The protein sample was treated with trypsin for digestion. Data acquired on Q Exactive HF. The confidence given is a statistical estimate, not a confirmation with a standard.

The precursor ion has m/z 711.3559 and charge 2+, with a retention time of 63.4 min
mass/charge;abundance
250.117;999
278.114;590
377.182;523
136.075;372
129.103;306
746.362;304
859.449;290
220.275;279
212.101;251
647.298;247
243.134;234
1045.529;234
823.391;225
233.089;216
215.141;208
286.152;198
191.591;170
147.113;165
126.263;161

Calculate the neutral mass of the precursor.
The m/z less the proton mass (1.00728), all multiplied by 2, is 1420.697 Da.

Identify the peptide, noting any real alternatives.
NYVWIVDEQQK (99%)

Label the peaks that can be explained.
mz,ion
147.11,y1
647.30,y5
746.36,y6
859.45,y7
1045.53,y8
278.11,b2
377.18,b3
129.10,y1-H2O
250.12,a2
286.15,int. VW
136.08,imm(Y)

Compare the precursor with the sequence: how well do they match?
A theoretical m/z of 711.3566 puts the error at -1.0 ppm.

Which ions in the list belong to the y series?
y1, y5, y6, y7 and y8.

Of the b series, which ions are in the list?
b2 and b3.